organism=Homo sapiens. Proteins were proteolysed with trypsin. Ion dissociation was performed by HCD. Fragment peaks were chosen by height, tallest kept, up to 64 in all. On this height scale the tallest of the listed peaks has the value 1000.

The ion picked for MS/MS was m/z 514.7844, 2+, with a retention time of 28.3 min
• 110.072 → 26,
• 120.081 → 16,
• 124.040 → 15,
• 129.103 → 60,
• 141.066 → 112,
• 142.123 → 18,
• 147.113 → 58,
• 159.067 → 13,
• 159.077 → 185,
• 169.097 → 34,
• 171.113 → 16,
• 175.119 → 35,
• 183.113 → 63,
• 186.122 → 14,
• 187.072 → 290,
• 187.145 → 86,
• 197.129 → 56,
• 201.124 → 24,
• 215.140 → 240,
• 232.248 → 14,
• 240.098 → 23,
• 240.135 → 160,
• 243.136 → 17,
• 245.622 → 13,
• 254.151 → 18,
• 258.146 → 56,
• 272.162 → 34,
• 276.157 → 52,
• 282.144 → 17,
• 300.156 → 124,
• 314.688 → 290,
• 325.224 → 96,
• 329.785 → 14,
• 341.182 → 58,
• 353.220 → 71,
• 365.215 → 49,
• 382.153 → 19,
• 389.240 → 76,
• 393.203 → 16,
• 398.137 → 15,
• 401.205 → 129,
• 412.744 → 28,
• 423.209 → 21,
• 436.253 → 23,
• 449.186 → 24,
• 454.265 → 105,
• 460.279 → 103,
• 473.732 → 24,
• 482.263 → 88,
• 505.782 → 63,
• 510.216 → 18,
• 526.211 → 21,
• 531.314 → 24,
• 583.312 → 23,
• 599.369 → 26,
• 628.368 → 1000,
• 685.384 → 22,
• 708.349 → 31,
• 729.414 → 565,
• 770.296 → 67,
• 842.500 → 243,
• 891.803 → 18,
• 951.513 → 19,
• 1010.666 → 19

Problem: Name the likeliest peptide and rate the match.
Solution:
  GEITPAAIQ(deam)K, 99%

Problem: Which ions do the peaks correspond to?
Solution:
129.10	y1-H2O
147.11	y1
159.08	a2
169.10	internal PA
187.07	b2
187.15	internal IT-CO
197.13	internal IT-H2O
215.14	internal IT
240.14	internal PAA
243.14	internal EI
258.15	y2-H2O
272.16	a3
276.16	y2
282.14	b3-H2O
300.16	b3
314.69	y6++
341.18	internal TPAA
353.22	internal PAAI
365.22	y7++
389.24	y3
401.21	b4
412.74	y8-H2O++
460.28	y4
482.26	internal PAAIQ(deam)
505.78	parent-H2O++
531.31	y5
628.37	y6
729.41	y7
842.50	y8

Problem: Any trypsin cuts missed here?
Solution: None were missed.

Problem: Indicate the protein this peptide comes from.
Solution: Protein SSXT (SS18, Q15532), residues 14 to 23.

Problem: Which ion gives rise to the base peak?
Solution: The peak at m/z 628.368 is y6: the last 6 residues (PAAIQK), charge 1+.

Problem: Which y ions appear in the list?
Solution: y1, y2, y3, y4, y5, y6, y7 and y8.